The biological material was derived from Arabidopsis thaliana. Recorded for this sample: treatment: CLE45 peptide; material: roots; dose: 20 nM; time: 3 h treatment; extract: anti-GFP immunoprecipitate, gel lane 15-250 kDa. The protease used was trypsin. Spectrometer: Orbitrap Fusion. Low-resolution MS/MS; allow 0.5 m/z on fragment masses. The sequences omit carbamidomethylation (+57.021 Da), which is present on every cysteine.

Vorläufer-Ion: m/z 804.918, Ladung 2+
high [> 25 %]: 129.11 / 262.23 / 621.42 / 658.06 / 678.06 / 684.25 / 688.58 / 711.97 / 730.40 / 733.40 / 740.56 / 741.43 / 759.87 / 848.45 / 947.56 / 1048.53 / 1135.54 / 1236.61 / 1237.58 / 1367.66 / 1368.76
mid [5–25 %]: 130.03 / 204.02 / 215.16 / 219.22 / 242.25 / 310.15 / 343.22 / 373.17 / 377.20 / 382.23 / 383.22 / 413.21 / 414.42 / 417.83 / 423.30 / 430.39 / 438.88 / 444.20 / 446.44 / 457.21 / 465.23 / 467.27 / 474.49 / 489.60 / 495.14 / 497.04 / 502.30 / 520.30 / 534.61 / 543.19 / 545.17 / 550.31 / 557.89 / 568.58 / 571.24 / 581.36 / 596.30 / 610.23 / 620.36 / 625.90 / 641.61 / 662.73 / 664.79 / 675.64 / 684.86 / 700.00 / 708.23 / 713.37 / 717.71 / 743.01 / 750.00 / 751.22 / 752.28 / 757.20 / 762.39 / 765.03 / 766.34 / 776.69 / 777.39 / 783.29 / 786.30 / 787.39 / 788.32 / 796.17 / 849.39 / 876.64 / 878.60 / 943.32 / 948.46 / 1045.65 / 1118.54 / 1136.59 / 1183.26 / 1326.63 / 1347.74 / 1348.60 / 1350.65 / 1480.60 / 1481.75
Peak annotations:
262.23  y2 +SR
377.20  y3 +D
620.36  y5 +KD
733.40  y6 +I
848.45  y7 +D
947.56  y8 +V
1048.53  y9 +T
1135.54  y10 +S
568.58  y10²⁺
1236.61  y11 +T
1367.66  y12 +M
684.25  y12²⁺
1480.60  y13 +I
242.25  b2 +KI
373.17  b3 +M
438.88  b8²⁺
1347.74  b12
465.23  y8-H2O²⁺
1118.54  y10-NH3
1350.65  y12-NH3
457.21  b4-NH3
446.44  a4
474.49  y8²⁺ or b4
796.17  precursor-H2O²⁺
849.39  y7 isotope
948.46  y8 isotope
1136.59  y10 isotope
1237.58  y11 isotope
1368.76  y12 isotope
1481.75  y13 isotope
Sequences that fit:
1. KIMTSTVDIKDDSR	confident, 99%
Intensity explained: 37%; Observed mass: 1607.821 Da